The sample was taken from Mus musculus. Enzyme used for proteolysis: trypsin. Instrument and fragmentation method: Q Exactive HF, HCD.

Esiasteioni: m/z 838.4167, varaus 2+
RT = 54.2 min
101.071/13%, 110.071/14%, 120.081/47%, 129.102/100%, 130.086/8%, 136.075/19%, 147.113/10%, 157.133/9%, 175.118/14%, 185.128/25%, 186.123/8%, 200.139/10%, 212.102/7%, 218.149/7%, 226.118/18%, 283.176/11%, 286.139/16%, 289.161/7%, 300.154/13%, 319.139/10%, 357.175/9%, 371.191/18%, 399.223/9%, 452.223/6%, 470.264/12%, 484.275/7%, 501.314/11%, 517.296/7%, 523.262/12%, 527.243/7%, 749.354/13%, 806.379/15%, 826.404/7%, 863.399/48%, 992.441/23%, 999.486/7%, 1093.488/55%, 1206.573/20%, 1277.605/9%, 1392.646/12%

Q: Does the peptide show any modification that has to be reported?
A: No modifications to list.

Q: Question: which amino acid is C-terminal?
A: R (arginine).

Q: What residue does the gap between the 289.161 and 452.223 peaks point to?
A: They sit 163.062 apart, and that matches tyrosine (Y) (residue mass 163.063).

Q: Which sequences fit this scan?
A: LAVDALTEGGPEAYNR, high, 99%

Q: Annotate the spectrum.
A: [(175.118, "y1"), (289.161, "y2"), (452.223, "y3"), (523.262, "y4"), (749.354, "y6"), (806.379, "y7"), (863.399, "y8"), (992.441, "y9"), (1093.488, "y10"), (1206.573, "y11"), (1277.605, "y12"), (1392.646, "y13"), (185.128, "b2"), (399.223, "b4"), (470.264, "b5"), (157.133, "a2"), (212.102, "GGP internal"), (286.139, "AVD internal"), (300.154, "DAL internal"), (357.175, "AVDA internal"), (136.075, "immonium Y")]

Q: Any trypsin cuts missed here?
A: No site was missed.